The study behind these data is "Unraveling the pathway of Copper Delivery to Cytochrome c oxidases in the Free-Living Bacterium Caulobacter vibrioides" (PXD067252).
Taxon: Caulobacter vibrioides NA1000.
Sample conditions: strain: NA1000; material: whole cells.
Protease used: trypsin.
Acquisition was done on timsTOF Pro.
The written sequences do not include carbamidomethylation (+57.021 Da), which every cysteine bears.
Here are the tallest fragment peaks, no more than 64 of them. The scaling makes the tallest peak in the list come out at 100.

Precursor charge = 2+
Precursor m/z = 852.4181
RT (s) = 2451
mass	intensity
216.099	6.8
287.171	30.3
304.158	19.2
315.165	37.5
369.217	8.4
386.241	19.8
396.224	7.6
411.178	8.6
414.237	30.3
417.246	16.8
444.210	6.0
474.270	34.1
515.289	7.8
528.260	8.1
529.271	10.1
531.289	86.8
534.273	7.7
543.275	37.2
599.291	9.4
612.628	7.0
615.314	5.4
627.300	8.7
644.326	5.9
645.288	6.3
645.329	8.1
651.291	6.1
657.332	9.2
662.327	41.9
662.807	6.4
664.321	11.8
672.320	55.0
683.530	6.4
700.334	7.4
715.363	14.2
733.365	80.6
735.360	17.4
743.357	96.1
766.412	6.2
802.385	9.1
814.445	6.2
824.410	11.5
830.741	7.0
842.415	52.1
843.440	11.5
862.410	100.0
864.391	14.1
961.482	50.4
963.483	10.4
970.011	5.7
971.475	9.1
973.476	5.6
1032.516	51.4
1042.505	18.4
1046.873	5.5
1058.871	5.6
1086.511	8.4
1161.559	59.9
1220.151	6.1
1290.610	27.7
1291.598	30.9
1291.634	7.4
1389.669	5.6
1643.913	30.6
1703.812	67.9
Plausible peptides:
  SGAVVEEAVEAMGGIER | confident
Modifications: none
Molecular formula: C70H118N20O27S
Theoretical neutral mass: 1702.8196 Da
Error: +1.2 ppm
Backbone bonds with an ion: 13 of 16
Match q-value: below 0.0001
Protein: Methyl-accepting chemotaxis protein (CCNA_02364, A0A0H3CBW6)
Taxon: Caulobacter vibrioides
Neutral mass: 1702.822 Da
Order not fixed by the main ion series: S1-A3, E16-R17
Assignments: {"b3": 216.10, "a4": 287.17, "y2": 304.16, "b4": 315.17, "a5": 386.24, "b5-H2O": 396.22, "b5": 414.24, "y3": 417.25, "y4": 474.27, "y5": 531.29, "b6": 543.28, "y6-H2O": 644.33, "y6": 662.33, "b7": 672.32, "y7-H2O": 715.36, "y7": 733.37, "b8": 743.36, "b9-H2O": 824.41, "b9": 842.42, "y8": 862.41, "y9": 961.48, "b10": 971.48, "y10": 1032.52, "b11": 1042.51, "y11": 1161.56, "y12": 1290.61, "y13": 1389.67}